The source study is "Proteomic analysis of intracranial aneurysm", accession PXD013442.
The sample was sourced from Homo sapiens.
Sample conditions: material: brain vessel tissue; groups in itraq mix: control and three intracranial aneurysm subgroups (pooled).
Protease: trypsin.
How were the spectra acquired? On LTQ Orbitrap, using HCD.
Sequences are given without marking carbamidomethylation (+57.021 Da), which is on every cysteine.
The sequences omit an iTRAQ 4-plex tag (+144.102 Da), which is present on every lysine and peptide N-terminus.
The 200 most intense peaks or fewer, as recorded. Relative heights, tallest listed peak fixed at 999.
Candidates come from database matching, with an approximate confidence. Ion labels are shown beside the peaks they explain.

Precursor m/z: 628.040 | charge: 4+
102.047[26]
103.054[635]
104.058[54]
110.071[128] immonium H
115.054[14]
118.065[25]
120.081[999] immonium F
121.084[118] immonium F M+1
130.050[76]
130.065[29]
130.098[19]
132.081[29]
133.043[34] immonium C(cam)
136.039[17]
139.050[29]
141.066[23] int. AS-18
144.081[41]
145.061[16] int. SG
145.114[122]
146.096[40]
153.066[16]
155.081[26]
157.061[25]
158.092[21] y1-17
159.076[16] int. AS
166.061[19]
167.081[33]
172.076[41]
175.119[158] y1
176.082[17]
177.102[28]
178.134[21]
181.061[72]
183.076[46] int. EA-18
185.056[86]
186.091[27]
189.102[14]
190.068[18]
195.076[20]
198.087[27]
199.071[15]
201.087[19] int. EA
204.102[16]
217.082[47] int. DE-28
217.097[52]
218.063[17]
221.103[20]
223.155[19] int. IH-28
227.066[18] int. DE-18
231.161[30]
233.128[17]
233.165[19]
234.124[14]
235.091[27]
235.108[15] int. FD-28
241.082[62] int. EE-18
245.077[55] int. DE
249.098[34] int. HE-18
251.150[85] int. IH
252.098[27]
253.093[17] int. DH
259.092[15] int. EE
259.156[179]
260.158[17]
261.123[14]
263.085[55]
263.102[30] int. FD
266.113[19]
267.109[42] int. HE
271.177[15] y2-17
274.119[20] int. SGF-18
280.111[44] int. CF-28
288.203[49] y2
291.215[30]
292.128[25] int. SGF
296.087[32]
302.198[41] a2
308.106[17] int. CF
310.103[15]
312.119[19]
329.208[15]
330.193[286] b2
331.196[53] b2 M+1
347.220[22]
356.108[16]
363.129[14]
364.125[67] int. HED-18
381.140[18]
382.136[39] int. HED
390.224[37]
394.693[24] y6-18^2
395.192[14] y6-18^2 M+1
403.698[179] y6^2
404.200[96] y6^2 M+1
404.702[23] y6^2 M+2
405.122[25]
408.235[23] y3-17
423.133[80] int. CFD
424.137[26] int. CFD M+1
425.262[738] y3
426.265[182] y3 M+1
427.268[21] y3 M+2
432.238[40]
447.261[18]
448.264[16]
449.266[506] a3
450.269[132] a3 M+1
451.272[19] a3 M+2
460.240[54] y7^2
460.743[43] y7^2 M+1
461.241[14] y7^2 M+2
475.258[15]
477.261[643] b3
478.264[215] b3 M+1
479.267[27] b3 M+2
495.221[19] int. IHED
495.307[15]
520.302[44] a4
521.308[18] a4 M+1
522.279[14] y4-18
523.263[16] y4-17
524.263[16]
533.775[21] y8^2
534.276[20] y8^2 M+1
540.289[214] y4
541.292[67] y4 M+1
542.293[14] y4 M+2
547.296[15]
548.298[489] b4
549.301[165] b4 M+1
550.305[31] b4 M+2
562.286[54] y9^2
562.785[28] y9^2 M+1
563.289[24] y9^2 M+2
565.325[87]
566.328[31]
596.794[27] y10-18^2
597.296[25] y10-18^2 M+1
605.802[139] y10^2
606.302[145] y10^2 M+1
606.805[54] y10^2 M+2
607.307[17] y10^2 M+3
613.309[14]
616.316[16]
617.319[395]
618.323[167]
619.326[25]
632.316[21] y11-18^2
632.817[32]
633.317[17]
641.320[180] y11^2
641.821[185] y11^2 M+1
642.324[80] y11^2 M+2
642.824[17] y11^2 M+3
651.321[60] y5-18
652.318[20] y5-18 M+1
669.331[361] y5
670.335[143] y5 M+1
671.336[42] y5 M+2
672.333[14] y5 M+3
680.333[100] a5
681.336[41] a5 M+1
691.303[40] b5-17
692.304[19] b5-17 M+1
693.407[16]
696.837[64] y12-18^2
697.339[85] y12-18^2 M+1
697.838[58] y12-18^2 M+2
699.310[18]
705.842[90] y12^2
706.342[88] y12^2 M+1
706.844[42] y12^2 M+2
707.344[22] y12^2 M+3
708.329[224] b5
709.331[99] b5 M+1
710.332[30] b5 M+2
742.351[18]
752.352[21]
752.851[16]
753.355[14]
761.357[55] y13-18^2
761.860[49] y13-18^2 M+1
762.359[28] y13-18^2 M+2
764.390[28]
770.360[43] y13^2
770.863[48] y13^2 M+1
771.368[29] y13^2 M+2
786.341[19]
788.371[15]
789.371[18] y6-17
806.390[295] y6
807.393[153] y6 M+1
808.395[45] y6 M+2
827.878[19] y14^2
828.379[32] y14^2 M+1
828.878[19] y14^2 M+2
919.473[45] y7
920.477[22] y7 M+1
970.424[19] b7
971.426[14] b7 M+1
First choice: NAFACFDEEASGFIHEDHLR, very high, 99%
Theoretical neutral mass: 2508.1250 Da; Intensity explained: 75%; Bonds covered: 18 of 19; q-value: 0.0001; Source protein: Myosin regulatory light polypeptide 9 (MYL9, P24844); Position in protein: 105-124; Organism: Homo sapiens; Order not shown by the fragments: N1-A2